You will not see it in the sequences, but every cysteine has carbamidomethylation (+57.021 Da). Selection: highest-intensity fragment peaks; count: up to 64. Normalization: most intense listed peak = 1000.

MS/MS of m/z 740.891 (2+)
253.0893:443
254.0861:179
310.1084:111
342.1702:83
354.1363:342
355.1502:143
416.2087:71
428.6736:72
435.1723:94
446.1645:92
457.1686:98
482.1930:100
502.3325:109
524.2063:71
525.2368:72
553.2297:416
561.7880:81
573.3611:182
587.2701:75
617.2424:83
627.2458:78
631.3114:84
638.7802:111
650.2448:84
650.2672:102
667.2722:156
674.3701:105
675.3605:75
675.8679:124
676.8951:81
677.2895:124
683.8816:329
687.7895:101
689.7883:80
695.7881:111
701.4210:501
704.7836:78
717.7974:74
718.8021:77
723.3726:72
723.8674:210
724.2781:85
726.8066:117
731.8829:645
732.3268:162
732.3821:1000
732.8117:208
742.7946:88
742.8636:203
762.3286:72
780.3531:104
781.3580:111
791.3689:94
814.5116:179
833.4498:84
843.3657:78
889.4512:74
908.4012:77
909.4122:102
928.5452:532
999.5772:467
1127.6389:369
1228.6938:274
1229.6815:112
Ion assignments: {"y4": 502.3325, "y5": 573.3611, "y6": 701.4210, "y7": 814.5116, "y8": 928.5452, "y9": 999.5772, "y10": 1127.6389, "y11": 1228.6938, "b2": 253.0893, "b3": 354.1363, "b4": 482.1930, "b5": 553.2297, "b6": 667.2722, "b7": 780.3531, "y12-H2O²⁺": 674.3701, "b6-NH3": 650.2448, "a5": 525.2368, "precursor-H2O²⁺": 731.8829, "precursor-H2O²⁺+i": 732.3821}
Candidates:
1. DHTQANIQATLIR 99%
Mods: none
Molecular formula: C62H105N21O21
Monoisotopic mass: 1479.7794 Da
Bond coverage: 8 of 12
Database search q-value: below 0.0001
Residues the ladder does not order: D1-H2, T10-R13

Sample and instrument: The sample: organism: Macaca fascicularis; material: sperm. For digestion, trypsin was used. Spectra from timsTOF Pro.